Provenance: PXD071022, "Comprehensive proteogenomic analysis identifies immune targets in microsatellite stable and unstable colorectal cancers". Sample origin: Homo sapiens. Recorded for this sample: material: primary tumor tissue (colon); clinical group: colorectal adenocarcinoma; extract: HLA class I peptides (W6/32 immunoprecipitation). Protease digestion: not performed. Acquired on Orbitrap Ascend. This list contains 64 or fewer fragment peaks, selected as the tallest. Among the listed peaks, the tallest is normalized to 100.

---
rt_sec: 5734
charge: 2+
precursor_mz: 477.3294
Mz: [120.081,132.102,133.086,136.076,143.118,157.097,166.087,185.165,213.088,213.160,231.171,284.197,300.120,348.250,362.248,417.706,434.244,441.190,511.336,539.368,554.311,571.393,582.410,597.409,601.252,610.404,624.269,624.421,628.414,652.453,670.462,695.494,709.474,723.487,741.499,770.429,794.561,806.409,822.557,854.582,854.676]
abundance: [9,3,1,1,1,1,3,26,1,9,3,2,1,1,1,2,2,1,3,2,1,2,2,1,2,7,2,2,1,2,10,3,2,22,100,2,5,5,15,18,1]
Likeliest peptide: VLAVRIAVL
Reliability: 99%
Other contenders: none close
Mods: none
Theoretical neutral mass: 952.6433 Da
Explained intensity: 80%
Cleavages seen: 8 of 8
Source protein: Translocating chain-associated membrane protein 1 (TRAM1, Q15629)
Organism: Homo sapiens
Observed mass: 952.644 Da
Peaks accounted for:
m/z 132.102: y1
m/z 231.171: y2
m/z 571.393: y5
m/z 670.462: y6
m/z 741.499: y7
m/z 854.582: y8
m/z 213.160: b2
m/z 284.197: b3
m/z 539.368: b5
m/z 652.453: b6
m/z 723.487: b7
m/z 362.248: b7^2
m/z 822.557: b8
m/z 185.165: a2
m/z 695.494: a7
m/z 794.561: a8